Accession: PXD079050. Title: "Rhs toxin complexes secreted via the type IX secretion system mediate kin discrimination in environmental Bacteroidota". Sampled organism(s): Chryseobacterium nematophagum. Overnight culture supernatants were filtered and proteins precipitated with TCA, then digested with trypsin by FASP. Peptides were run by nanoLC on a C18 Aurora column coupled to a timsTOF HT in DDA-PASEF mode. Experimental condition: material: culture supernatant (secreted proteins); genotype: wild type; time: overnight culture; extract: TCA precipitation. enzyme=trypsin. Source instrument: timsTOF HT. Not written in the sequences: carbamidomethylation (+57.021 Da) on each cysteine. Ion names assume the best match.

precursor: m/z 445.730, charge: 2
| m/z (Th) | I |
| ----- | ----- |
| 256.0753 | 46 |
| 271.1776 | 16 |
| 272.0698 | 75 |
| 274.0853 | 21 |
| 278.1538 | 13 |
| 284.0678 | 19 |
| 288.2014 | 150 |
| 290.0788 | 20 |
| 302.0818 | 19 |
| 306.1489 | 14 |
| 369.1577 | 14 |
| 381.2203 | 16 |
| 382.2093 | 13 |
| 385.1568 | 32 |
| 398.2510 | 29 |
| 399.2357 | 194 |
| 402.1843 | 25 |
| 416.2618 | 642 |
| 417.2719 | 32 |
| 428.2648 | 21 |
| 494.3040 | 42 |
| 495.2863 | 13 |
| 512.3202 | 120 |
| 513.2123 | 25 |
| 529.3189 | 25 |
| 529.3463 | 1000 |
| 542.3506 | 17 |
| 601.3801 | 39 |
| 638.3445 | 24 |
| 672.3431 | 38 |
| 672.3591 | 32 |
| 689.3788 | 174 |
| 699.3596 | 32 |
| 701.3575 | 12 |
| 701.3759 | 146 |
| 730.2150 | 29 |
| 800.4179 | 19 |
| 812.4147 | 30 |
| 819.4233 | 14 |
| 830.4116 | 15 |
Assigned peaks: 272.0698 b2-H2O | 290.0788 b2 | 398.2510 y4-H2O | 399.2357 y4-NH3 | 416.2618 y4 | 601.3801 y6
Proposed peptide: ECGKIAGR (0.65)